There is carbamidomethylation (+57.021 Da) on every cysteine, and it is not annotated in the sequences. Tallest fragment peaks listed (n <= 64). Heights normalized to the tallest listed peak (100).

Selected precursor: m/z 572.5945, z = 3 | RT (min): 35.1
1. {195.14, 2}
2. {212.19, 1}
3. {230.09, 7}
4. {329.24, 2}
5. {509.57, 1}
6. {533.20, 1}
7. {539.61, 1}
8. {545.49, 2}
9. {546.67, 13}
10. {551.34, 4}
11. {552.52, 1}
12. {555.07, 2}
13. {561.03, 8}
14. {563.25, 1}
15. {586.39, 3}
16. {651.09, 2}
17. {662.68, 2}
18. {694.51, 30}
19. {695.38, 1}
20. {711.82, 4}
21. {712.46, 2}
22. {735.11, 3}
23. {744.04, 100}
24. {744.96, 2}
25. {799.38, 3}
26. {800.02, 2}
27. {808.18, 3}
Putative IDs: {"TQVSEWERDQYM(ox)K": "very high"}
Formula: C73H110N20O26S
Monoisotopic mass: 1714.7621 Da
Precursor error: -0.2 ppm
Share of listed intensity explained: 73%
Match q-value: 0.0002
Precursor neutral mass: 1714.762 Da
Order not shown by the fragments: S4-E5, W6-Y11, M12-K13
Ion assignments:
ion	m/z
b_2	230.09
y_8^2	586.39
y_10^2	694.51
b_11^2	711.82
y_11-18^2	735.11
y_11^2	744.04
y_12^2	808.18

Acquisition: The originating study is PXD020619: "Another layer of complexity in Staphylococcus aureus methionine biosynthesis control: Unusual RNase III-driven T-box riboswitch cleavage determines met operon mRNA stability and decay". Organism of origin: Staphylococcus aureus subsp. aureus str. Newman. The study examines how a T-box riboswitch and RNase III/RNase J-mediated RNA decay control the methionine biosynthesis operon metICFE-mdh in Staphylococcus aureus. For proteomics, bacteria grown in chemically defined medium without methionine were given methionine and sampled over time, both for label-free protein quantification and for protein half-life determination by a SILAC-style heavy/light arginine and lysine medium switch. Experimental condition: strain: Newman; material: cells; medium: chemically defined medium without methionine; treatment: methionine addition after methionine deprivation; dose: 10 mM methionine; time: 60 min after methionine addition; method: Orbitrap Elite, label-free. The digest was prepared with trypsin. How were the ions fragmented? By CID. Fragments were measured at unit resolution, so match them within 0.5 m/z.